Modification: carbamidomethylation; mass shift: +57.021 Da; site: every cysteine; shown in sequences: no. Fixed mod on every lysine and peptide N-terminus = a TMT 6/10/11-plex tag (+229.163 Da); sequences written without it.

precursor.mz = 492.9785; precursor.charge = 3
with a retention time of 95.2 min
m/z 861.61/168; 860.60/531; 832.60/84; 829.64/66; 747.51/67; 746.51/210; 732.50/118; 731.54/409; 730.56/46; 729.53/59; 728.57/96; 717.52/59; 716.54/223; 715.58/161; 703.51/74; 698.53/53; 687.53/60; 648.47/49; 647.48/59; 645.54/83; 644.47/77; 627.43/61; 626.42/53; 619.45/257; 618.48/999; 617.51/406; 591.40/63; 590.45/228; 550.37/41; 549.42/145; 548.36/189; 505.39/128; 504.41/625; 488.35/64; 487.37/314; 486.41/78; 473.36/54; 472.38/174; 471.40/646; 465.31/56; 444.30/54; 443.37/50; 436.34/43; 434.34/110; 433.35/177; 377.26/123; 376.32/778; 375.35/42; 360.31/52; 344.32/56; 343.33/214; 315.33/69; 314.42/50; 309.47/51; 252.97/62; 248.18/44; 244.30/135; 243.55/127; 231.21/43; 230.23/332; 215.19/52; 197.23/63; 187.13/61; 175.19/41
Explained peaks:
315.33 a1
343.33 b1
376.32 y1
377.26 y1 M+1
443.37 a2
471.40 b2
472.38 b2 M+1
486.41 y2-18
504.41 y2
505.39 y2 M+1
590.45 a3
617.51 y3
618.48 b3
619.45 b3 M+1
731.54 b4
732.50 b4 M+1
746.51 y4
747.51 y4 M+1
860.60 b5
861.61 b5 M+1
Ranked matches:
1. LQFLELQK: secure, 99%
Monoisotopic mass: 1475.9117 Da
Protein: RAD50-interacting protein 1 (RINT1, Q6NUQ1)
Protein's organism: Homo sapiens
Residues the ladder does not order: none

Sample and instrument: organism=Homo sapiens. The protease used was trypsin. These are HCD spectra acquired on Orbitrap Fusion. MS2 resolution: low (0.5 m/z tolerance).